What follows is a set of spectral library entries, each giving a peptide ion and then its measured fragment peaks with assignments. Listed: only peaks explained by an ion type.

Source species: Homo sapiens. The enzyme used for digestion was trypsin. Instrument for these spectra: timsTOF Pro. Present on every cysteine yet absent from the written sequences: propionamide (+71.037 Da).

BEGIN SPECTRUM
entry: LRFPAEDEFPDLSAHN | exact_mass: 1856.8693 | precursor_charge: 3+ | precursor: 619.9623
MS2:
[253.094, 68] <y2-NH3+>
[377.183, 368] <y7++>
[389.273, 79] <a3+>
[392.145, 61] <int(DEF)>
[413.203, 65] <int(PDLS)>
[415.213, 101] <b7++>
[428.186, 114] <y4+>
[450.718, 118] <y8++>
[479.732, 63] <b8++>
[524.248, 78] <y5-NH3+>
[541.275, 222] <y5+>
[585.354, 230] <b5+>
[656.305, 350] <y6+>
[714.397, 253] <b6+>
[736.329, 67] <y7-NH3+>
[753.357, 999] <y7+>
[829.420, 347] <b7+>
[930.470, 101] <a8+>
[958.463, 870] <b8+>
[1105.533, 252] <b9+>
END SPECTRUM
ID confidence: very high